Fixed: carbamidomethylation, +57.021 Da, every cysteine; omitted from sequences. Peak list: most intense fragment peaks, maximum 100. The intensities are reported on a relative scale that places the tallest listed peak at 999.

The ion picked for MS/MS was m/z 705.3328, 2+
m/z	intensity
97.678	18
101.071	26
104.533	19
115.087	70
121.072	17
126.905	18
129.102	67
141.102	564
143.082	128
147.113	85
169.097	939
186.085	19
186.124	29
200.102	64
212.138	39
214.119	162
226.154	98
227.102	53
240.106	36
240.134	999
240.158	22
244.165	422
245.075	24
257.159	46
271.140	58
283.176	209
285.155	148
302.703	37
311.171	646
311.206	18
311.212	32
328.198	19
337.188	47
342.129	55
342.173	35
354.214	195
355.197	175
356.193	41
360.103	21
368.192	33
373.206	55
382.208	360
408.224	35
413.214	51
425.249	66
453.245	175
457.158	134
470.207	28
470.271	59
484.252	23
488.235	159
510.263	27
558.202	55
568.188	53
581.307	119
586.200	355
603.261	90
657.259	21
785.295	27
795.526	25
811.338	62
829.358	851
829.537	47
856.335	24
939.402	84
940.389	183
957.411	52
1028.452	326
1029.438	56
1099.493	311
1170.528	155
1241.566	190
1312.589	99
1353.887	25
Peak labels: 101.071: Q immonium | 115.087: int(AA-CO) | 129.102: y1-H2O | 141.102: a2 | 143.082: int(AA) | 147.113: y1 | 169.097: b2 | 200.102: int(AQ) | 212.138: a3 | 214.119: int(AAA) | 226.154: y2-H2O | 227.102: int(PE) | 240.134: b3 | 244.165: y2 | 245.075: int(ED) | 271.140: int(AAQ) | 283.176: a4 | 285.155: int(AAAA) | 311.171: b4 | 342.129: int(PED) | 354.214: a5 | 355.197: y3-H2O | 360.103: int(EDD) | 368.192: int(AAQP) | 373.206: y3 | 382.208: b5 | 425.249: a6 | 453.245: b6 | 457.158: int(PEDD) | 470.207: y8-H2O²⁺ | 488.235: y4 | 581.307: b7 | 586.200: int(PEDDE) | 603.261: y5 | 829.358: y7 | 939.402: y8-H2O | 940.389: y8-NH3 | 957.411: y8 | 1028.452: y9 | 1099.493: y10 | 1170.528: y11 | 1241.566: y12 | 1312.589: y13
Proposed peptide: PAAAAAQPEDDEPK
ID confidence: very strong
Molecular formula: C59H92N16O24 | Calculated mass: 1408.6470 Da | Precursor mass error: +2.8 ppm | Explained intensity: 90% | Bonds covered: 12 of 13 | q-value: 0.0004 | Source protein: Probable elongation factor 1-gamma (eef-1G, P54412) | Position in protein: 222-235 | Species: Caenorhabditis elegans

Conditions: Organisms in this study: Caenorhabditis elegans and Homo sapiens. The enzyme used for digestion was trypsin. Tandem mass spectra were obtained on Q Exactive HF by means of HCD fragmentation.